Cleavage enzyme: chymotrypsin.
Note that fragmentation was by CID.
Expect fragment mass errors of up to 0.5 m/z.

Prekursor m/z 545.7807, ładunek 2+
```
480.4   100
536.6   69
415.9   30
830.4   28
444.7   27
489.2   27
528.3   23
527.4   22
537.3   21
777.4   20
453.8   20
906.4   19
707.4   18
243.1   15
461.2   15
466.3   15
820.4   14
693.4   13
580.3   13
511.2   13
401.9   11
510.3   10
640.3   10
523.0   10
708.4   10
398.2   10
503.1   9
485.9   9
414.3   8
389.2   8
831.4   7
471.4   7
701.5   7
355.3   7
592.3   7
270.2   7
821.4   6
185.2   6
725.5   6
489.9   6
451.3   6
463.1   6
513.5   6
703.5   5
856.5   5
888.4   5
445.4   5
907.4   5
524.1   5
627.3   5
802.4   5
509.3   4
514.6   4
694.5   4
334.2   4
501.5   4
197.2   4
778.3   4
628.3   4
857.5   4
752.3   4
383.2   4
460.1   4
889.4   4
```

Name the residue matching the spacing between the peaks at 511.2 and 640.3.
The observed gap, 129.1, agrees with the residue mass of glutamate (E), 129.0.

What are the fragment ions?
398.2 y3, 511.2 y4, 640.3 y5, 777.4 y6, 389.2 y6^2+, 906.4 y7, 453.8 y7^2+, 510.3 y8^2+, 185.2 b2, 451.3 b4, 580.3 b5, 693.4 b6, 830.4 b7, 415.9 b7^2+, 480.4 b8^2+, 243.1 y2-H2O, 888.4 y7-H2O, 444.7 y7-H2O^2+, 802.4 a7, 536.6 precursor-H2O^2+, 694.5 b6 isotope, 778.3 y6 isotope, 831.4 b7 isotope, 889.4 y7-H2O isotope, 907.4 y7 isotope

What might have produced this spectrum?
AIEHELHEL
Posterior probability: 99%

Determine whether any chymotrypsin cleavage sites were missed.
1, after L6.

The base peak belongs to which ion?
m/z: 480.4 | Ion: b8^2+ | Description: the first 8 residues (AIEHELHE), charge 2+

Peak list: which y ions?
y3, y4, y5, y6, y7 and y8.

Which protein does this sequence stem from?
Glutaminyl-peptide cyclotransferase (QPCT, Q16769), residues 273 to 281.